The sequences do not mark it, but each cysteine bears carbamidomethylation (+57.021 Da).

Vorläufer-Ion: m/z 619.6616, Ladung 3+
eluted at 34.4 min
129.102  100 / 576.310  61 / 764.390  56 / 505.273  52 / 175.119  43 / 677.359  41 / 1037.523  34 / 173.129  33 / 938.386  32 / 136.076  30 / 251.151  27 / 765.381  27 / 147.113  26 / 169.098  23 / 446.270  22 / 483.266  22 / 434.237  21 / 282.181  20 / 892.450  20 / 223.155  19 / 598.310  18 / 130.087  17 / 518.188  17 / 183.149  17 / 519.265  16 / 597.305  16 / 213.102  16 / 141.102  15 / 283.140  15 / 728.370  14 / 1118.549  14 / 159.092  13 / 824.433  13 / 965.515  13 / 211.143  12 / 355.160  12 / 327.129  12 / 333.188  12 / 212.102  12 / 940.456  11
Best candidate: LPALKESPEQSTAATASR
Reliability: firm, 99%
Close rivals: nothing close
Modified residues: none
Formula: C78H133N23O29
Monoisotopic mass: 1855.9640 Da
Bonds covered: 11 of 17
Source protein: Ubiquitin carboxyl-terminal hydrolase 14 (DPMN_040249, A0A9D4CWC0)
Location: 215-232
Protein's organism: Dreissena polymorpha
Observed mass: 1855.963 Da
Annotation: 141.102 int PA-CO, 169.098 int PA, 175.119 y1, 183.149 a2, 211.143 b2, 282.181 b3, 333.188 y3, 355.160 int PEQ, 434.237 y4, 483.266 b9(2+), 505.273 y5, 576.310 y6, 677.359 y7, 764.390 y8, 892.450 y9, 1118.549 y11

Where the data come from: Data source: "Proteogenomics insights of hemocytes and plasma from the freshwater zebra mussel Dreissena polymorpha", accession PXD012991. Origin (species): Dreissena polymorpha. Digest: trypsin. Analysis was carried out on Q Exactive.